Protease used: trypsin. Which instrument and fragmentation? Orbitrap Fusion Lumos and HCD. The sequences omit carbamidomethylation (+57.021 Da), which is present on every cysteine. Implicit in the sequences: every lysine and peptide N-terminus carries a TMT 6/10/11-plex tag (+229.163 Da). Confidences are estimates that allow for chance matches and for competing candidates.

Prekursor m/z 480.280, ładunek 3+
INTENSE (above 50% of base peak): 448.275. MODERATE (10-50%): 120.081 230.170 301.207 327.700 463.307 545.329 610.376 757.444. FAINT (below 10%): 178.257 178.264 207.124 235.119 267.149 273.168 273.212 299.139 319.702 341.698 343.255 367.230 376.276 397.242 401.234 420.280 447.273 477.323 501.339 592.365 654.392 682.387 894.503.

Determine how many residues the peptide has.
It contains 8 residues.

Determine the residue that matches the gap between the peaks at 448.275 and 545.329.
The spacing comes out at 97.054. That corresponds to proline (P), residue mass 97.053.

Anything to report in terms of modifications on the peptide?
No, nothing to report.

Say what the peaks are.
448.275 b2; 610.376 y3; 463.307 y2; 301.207 b1; 120.081 immonium F; 230.170 whole tag; 757.444 y4; 545.329 b3; 420.280 a2; 376.276 y1; 341.698 b4^2+; 682.387 b4; 654.392 a4; 273.212 a1; 235.119 PH internal; 207.124 PH-CO internal; 894.503 y5; 592.365 y3-H2O

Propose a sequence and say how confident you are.
1. AFPHFFSK: 99%

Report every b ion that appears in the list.
b1, b2, b3 and b4.

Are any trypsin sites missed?
None were missed.

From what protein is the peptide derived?
Cytochrome b-c1 complex subunit 8 (LOC100763175, A0A3L7GN27), residues 26 to 33.